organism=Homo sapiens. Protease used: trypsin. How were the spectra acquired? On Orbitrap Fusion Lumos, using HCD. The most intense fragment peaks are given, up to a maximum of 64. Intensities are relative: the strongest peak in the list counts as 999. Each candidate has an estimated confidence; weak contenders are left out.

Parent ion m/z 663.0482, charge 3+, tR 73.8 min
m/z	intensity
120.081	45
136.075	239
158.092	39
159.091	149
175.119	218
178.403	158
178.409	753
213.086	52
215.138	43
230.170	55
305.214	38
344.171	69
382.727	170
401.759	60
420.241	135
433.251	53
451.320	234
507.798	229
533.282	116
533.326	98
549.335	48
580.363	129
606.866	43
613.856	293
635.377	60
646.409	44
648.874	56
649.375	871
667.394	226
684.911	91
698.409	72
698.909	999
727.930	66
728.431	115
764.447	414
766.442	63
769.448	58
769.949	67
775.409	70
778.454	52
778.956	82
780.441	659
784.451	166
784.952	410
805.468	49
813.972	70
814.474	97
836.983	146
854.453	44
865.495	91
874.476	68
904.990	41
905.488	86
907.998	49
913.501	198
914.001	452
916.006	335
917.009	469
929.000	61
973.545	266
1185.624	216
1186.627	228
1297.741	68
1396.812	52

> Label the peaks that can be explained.
175.12 = y1 +R, 533.28 = y4 +TAW, 775.41 = y6 +LE, 874.48 = y7 +V, 973.55 = y8 +V, 1185.62 = y10 +PD, 784.45 = y13²⁺ +LLR, 420.24 = b1 +[+304.2071]-D, 533.33 = b2 +L, 646.41 = b3 +L, 401.76 = b4²⁺ +R, 507.80 = b6²⁺ +PD, 606.87 = b8²⁺ +VV, 727.93 = b10²⁺ +LE, 778.45 = b11²⁺ +T, 813.97 = b12²⁺ +A, 158.09 = y1-NH3, 344.17 = y2-NH3, 769.45 = b11-H2O²⁺, 159.09 = imm(W), 305.21 = cleaved tag, 728.43 = b10²⁺ 13C, 769.95 = b11-H2O²⁺ 13C, 778.96 = b11²⁺ 13C, 814.47 = b12²⁺ 13C, 1186.63 = y10 13C

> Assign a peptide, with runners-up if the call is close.
[+304.2071]-DLLRPDVVLETAWR - 99%

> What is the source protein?
Clathrin heavy chain 1 (CLTC, Q00610), residues 1575 to 1588.